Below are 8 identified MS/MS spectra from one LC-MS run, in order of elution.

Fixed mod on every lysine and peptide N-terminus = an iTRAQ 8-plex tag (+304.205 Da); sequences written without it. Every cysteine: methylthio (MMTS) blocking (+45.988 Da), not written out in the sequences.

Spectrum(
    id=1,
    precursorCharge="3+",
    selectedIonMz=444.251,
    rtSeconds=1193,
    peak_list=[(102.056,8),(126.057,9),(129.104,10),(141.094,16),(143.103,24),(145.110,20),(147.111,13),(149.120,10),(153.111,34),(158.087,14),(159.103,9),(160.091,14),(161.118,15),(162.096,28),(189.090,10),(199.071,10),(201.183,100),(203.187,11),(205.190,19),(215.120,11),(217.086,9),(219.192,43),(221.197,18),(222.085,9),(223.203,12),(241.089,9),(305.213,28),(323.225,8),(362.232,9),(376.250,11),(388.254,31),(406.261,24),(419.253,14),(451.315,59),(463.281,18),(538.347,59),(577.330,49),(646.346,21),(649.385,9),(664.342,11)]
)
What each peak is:
y1+: 451.315
y2+: 538.347
b1+: 406.261
b2+: 463.281
b3+: 577.330
y3-H2O+: 649.385
b4-H2O+: 646.346
E immonium: 102.056
cleaved tag: 305.213
Peptide matches:
1. TGNSESK	98%
Order not shown by the fragments: S4-E5

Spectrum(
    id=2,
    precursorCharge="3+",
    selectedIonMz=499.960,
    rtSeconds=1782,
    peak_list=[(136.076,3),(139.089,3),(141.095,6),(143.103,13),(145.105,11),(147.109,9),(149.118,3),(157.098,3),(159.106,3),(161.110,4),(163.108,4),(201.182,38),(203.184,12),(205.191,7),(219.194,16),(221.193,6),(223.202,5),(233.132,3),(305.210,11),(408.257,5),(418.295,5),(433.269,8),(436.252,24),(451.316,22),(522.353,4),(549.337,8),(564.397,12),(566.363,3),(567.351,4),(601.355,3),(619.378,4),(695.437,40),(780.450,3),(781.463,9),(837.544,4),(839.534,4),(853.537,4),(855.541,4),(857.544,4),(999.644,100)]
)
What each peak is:
y1+: 451.316
y2+: 522.353
b1+: 433.269
b3-H2O+: 601.355
cleaved tag: 305.210
Peptide matches:
1. QVSVEEAK	90%
Order not shown by the fragments: V2-E6

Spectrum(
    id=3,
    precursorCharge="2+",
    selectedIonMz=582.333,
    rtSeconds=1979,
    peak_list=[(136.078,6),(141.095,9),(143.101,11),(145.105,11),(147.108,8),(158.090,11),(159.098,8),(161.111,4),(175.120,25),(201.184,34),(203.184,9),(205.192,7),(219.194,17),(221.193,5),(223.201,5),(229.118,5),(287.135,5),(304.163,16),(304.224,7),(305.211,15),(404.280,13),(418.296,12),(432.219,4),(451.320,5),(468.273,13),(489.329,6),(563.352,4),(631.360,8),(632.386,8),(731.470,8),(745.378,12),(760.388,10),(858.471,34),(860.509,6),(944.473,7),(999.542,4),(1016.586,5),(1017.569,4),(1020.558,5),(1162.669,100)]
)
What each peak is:
y1+: 175.120
y2+: 304.163
y6+: 760.388
b1+: 404.280
b4+: 731.470
b5+: 860.509
y2-NH3+: 287.135
Peptide matches:
1. VEVVEER	98%
Order not shown by the fragments: E2-V4

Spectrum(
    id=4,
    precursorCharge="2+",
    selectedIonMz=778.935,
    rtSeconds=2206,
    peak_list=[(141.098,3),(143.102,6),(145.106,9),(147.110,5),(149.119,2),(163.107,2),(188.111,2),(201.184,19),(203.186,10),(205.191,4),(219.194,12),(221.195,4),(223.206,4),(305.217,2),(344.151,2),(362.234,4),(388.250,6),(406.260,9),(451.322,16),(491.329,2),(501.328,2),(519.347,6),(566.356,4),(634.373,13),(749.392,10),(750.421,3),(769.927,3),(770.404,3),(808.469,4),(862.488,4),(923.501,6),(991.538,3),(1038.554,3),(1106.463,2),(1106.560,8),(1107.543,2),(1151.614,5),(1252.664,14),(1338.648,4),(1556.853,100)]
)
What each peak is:
y1+: 451.322
y2+: 566.356
y4+: 808.469
y5+: 923.501
y7+: 1151.614
b1+: 406.260
b2+: 519.347
b3+: 634.373
b4+: 749.392
b5+: 862.488
b6+: 991.538
b7+: 1106.560
b2-H2O+: 501.328
prec-H2O++: 769.927
cleaved tag: 305.217
Peptide matches:
1. TIDDLEDK	99%
Order not shown by the fragments: none

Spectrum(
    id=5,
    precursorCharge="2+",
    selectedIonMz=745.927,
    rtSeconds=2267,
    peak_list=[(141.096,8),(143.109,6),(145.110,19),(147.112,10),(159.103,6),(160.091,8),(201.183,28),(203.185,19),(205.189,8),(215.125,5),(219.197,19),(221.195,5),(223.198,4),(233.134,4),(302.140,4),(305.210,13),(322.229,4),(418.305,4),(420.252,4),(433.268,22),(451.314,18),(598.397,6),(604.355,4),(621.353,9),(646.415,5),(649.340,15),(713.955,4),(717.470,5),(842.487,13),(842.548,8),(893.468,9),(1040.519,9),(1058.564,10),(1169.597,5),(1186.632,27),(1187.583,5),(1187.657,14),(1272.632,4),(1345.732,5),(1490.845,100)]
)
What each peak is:
y1+: 451.314
y2+: 598.397
y4+: 842.487
y6+: 1058.564
b1+: 433.268
b3+: 649.340
b5+: 893.468
b6+: 1040.519
a3+: 621.353
cleaved tag: 305.210
Peptide matches:
1. QSEPFFK	85%
2. something else	15%
Order not shown by the fragments: S2-E3, P4-F5

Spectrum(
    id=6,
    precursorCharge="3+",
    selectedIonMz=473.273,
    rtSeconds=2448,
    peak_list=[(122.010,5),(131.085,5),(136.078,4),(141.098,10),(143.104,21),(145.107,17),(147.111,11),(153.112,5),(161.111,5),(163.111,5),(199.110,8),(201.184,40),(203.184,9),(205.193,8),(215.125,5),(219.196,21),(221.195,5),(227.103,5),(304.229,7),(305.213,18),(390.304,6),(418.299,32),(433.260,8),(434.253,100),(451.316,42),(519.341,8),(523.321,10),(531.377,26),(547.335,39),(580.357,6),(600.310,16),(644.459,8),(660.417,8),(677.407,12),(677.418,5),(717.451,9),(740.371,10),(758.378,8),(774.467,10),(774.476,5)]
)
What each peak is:
y1+: 451.316
y2+: 600.310
y4+: 758.378
b1+: 434.253
b2+: 547.335
b3+: 660.417
b4+: 717.451
y4-H2O+: 740.371
a2+: 519.341
Peptide matches:
1. EILGTCK	98%
Order not shown by the fragments: none

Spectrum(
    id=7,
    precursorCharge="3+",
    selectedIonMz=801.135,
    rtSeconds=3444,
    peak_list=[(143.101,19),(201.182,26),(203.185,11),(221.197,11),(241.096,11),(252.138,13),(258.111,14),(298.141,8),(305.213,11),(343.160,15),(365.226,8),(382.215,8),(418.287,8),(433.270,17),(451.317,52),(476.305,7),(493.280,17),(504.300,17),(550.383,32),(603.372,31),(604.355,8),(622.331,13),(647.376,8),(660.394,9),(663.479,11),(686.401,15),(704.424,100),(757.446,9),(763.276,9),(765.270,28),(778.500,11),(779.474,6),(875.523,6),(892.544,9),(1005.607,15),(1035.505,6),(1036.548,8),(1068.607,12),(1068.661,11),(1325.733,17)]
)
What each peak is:
y1+: 451.317
y2+: 550.383
y3+: 663.479
y4+: 778.500
y5+: 892.544
y6+: 1005.607
b1+: 433.270
b2+: 504.300
b3+: 603.372
b4+: 704.424
b10+: 1325.733
y5-NH3+: 875.523
b4-H2O+: 686.401
a2+: 476.305
internal IND: 343.160
cleaved tag: 305.213
Peptide matches:
1. QAVTPPGLQEAINDLVK	99%
Order not shown by the fragments: P5-E10

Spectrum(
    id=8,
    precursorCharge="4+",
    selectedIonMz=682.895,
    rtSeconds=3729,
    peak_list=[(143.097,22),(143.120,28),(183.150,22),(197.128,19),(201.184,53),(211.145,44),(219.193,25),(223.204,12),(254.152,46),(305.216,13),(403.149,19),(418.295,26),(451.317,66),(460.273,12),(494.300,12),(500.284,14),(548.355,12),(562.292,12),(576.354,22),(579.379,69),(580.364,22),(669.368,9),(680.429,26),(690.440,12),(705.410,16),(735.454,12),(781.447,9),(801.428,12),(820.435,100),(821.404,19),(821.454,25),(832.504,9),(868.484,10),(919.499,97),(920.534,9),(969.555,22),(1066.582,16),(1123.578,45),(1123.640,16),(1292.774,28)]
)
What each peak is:
y1+: 451.317
y3+: 579.379
y4+: 680.429
y7+: 969.555
y10+: 1292.774
b1+: 418.295
b4+: 705.410
b5+: 820.435
b6+: 919.499
b7+: 1066.582
b8+: 1123.578
internal PL-CO: 183.150
internal VP: 197.128
internal PL: 211.145
internal TGED: 403.149
Peptide matches:
1. LTGEDVFGITVPLITSTTGAK	99%
Order not shown by the fragments: T2-E4, I9-V11, P12-I14, T15-T17, G19-A20

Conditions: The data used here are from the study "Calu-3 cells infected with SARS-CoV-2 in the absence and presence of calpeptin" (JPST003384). Sampled organism(s): Homo sapiens. Sample details: strain: Calu-3; material: cells. Digestion was done with trypsin. The data come from TripleTOF 5600.